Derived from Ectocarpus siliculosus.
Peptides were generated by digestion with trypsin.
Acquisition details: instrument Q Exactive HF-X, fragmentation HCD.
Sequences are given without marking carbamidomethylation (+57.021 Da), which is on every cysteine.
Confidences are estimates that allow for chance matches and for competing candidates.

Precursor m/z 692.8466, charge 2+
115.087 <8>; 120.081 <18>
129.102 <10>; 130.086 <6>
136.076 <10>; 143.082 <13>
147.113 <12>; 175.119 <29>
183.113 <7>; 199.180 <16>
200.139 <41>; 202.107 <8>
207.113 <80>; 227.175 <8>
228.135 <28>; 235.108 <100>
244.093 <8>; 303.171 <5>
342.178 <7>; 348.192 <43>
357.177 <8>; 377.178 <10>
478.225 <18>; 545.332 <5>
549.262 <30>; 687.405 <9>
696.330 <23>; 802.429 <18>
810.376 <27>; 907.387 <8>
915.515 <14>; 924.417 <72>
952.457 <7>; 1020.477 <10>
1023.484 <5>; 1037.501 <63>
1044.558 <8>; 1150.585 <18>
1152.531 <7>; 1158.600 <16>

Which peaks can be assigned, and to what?
y1 +R at 175.12; y3 +SD at 377.18; y4 +T at 478.23; y5 +A at 549.26; y6 +F at 696.33; y7 +N at 810.38; y8 +N at 924.42; y9 +L at 1037.50; y10 +I at 1150.59; b2 +SF at 235.11; b3 +I at 348.19; y8-17 at 907.39; y9-17 at 1020.48; a2 at 207.11; internal IL-28 at 199.18; internal IL at 227.18; immonium F at 120.08

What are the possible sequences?
SFILNNFATSDR - confident
Another precursor seems to contribute: NLNELDAAADVIK (2+, m/z 693.37): y1 at 147.11; b2 at 228.14; b3 at 342.18; y5 at 545.33; y7 at 687.41; y8 at 802.43; y9 at 915.52; y10 at 1044.56; y11 at 1158.60